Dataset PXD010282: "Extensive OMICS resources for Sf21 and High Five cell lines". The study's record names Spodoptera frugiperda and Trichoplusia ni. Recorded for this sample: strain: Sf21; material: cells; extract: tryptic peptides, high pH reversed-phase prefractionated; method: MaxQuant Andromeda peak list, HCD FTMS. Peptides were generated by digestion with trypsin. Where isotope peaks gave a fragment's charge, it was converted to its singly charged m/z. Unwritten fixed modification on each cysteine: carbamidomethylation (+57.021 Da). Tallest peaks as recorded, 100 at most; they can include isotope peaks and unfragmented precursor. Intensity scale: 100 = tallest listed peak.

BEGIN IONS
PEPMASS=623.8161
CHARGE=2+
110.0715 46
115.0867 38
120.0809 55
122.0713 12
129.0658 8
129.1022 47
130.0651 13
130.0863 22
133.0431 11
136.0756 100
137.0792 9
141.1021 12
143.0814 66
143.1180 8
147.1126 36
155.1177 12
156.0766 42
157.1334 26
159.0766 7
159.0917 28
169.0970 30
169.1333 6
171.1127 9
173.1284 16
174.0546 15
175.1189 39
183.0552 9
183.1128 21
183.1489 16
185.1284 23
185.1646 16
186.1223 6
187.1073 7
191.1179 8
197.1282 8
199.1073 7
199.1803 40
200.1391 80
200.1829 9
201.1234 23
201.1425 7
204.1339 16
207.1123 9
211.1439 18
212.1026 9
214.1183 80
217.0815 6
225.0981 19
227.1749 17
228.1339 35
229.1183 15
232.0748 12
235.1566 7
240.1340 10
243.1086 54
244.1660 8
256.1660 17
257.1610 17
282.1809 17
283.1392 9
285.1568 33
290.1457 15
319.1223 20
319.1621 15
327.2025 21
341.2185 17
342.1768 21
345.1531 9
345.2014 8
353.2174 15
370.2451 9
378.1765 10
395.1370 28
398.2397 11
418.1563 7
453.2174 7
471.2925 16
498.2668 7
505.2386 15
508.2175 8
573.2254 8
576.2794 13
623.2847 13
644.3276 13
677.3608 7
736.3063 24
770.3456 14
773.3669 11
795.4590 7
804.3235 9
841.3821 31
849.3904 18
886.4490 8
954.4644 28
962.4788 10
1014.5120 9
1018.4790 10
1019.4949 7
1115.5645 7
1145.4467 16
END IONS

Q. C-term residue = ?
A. Histidine [H].

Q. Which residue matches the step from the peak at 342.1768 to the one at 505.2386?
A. Taking the difference yields 163.0618, in agreement with tyrosine (Y), residue mass 163.0633.

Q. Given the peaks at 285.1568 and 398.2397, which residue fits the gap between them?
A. A gap of 113.0829 fits leucine or isoleucine (L/I), residue mass 113.0841.

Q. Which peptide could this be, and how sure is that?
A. AAAALLCAYVSH
ID confidence: almost certain, 99%

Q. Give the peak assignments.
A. 156.0766 y1, 243.1086 y2, 342.1768 y3, 505.2386 y4, 576.2794 y5, 736.3063 y6, 849.3904 y7, 962.4788 y8, 143.0814 b2, 214.1183 b3, 285.1568 b4, 398.2397 b5, 225.0981 y2-H2O, 115.0867 a2, 186.1223 a3, 257.1610 a4, 370.2451 a5, 256.1660 internal AAL, 327.2025 internal AAAL, 395.1370 internal CAY, 110.0715 immonium H, 133.0431 immonium C(cam), 136.0756 immonium Y, 137.0792 immonium Y 13C

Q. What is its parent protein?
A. LOW QUALITY PROTEIN: eIF-2-alpha kinase activator GCN1 (LOC118266886, A0A9R0EI93, Spodoptera frugiperda), residues 2164 to 2175; it is shared, with other genes numbering 1.

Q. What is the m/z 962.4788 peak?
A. The ion y8 gives the peak at m/z 962.4788; it corresponds to the last 8 residues (LLCAYVSH), charge 1+.

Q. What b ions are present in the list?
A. b2, b3, b4 and b5.

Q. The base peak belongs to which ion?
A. m/z 136.0756 corresponds to immonium Y, i.e. the immonium ion of tyrosine.